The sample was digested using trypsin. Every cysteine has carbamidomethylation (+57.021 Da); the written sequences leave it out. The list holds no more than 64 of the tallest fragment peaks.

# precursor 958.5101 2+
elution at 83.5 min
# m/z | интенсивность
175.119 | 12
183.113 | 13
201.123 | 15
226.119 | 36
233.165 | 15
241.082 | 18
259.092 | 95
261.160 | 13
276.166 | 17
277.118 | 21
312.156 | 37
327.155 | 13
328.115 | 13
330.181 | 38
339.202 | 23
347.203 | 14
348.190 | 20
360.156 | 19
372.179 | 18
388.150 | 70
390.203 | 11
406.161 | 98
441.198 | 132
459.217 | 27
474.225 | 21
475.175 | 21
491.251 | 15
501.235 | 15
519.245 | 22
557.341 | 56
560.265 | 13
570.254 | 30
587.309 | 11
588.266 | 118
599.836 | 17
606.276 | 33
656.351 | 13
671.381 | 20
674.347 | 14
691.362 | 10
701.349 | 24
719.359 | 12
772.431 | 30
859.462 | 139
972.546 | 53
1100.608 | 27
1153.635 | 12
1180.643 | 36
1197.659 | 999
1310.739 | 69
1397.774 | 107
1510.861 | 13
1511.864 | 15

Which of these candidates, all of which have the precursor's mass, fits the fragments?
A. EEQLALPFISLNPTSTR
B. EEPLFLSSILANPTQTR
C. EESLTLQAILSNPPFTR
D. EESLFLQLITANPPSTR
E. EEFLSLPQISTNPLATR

Candidate E.

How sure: high
Explained peaks:
| m/z | ion |
|---|---|
| 1197.659 | y11 |
| 859.462 | y8 |
| 588.266 | b5-H2O |
| 1397.774 | y13 |
| 406.161 | b3 |
| 259.092 | b2 |
| 388.150 | b3-H2O |
| 1310.739 | y12 |
| 557.341 | y5 |
| 972.546 | y9 |
| 330.181 | internal FLS-H2O |
| 226.119 | internal PQ |
| 606.276 | b5 |
| 772.431 | y7 |
| 1100.608 | y10 |
| 701.349 | b6-H2O |
| 339.202 | internal LPQ |
| 519.245 | b4 |
| 277.118 | internal EF |
| 348.190 | internal FLS |
| 671.381 | y6 |
| 241.082 | b2-H2O |
| 276.166 | y2 |
| 491.251 | a4 |
| 1511.864 | y14+i |
| 501.235 | b4-H2O |
| 201.123 | internal LS |
| 233.165 | internal FL-CO |
| 347.203 | y3 |
| 1510.861 | y14 |
| 261.160 | internal FL |
| 183.113 | internal LS-H2O |
| 719.359 | b6 |
| 175.119 | y1 |
| 390.203 | internal EFL |
| 691.362 | a6 |